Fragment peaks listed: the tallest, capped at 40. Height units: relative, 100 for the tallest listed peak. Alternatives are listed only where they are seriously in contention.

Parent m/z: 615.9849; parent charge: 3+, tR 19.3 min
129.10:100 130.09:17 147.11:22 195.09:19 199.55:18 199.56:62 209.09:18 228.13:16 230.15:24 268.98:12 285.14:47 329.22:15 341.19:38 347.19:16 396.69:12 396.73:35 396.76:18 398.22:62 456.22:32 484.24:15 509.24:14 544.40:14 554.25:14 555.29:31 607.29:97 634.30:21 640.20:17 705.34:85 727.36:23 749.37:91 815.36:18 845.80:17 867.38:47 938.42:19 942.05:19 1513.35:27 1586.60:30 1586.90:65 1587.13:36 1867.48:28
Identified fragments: 129.10 = y1-H2O; 130.09 = y1-NH3; 147.11 = y1; 230.15 = b2; 329.22 = b3; 341.19 = y3; 456.22 = y4; 484.24 = b9-NH3 2+; 555.29 = y5; 727.36 = b6; 749.37 = y7
First choice: TKVHM[Oxidation]NVGTIGHVDHGK
Assignment confidence: near certain, 99%
Elemental formula: C78H128N26O24S
Calculated mass: 1844.9316 Da
Matched intensity: 31%
Bonds covered: 8 of 16
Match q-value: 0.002

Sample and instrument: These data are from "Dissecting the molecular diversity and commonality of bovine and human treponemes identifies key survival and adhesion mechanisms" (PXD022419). Experimental condition: organism: Treponema phagedenis; material: cell pellet. The proteins were cleaved with trypsin. The spectra were recorded on Q Exactive.